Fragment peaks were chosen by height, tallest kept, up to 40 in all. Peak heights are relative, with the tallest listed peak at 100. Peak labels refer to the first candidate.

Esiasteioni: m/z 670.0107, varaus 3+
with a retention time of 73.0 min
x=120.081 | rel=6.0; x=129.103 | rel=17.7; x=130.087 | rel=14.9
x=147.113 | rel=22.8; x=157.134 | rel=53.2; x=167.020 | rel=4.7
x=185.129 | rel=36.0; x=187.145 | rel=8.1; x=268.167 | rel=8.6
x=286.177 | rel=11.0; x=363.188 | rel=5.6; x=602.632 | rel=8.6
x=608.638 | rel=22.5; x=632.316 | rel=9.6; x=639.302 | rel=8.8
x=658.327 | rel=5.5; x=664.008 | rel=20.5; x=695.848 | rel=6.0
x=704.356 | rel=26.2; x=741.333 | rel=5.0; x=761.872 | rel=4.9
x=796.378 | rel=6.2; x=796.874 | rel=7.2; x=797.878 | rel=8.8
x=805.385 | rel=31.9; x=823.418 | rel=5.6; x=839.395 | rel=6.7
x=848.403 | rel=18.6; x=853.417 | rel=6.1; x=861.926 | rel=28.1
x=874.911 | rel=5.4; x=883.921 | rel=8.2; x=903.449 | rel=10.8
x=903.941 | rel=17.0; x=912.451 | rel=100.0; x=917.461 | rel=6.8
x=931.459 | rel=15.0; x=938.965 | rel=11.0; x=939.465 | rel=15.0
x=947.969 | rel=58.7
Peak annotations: y15++ = 912.451; y16++ = 947.969; a2 = 157.134; b2 = 185.129; y13++ = 805.385; y14++ = 861.926; y11++ = 704.356; y1 = 147.113; y15+++ = 608.638; p-H2O+++ = 664.008; y1-H2O = 129.103; y15-NH3++ = 903.941; y16-NH3++ = 939.465; b16++ = 931.459; y1-NH3 = 130.087; y16-H2O++ = 938.965; b3 = 286.177; y15-H2O++ = 903.449; y16+++ = 632.316; y5 = 639.302; b3-H2O = 268.167; y13-NH3++ = 796.874; y13-H2O++ = 796.378; y14-NH3++ = 853.417; imm(F) = 120.081; y11-NH3++ = 695.848; y3 = 363.188; b14++ = 823.418; y12++ = 761.872
Sequence: LATLSDQVNRRDFESEK (0.99)
Modifications: none | Formula: C84H138N26O31 | Theoretical neutral mass: 2007.0021 Da | Backbone bonds with an ion: 9 of 16 | Organism: Homo sapiens | Observed mass: 2007.010 Da | Residues whose order the peaks leave open: Q7-D12, F13-E14, S15-E16

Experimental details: The sample comes from Homo sapiens. Recorded for this sample: method: Q Exactive, LC-MS/MS. The peptides come from proteins digested with trypsin. Precursor fragmentation: HCD.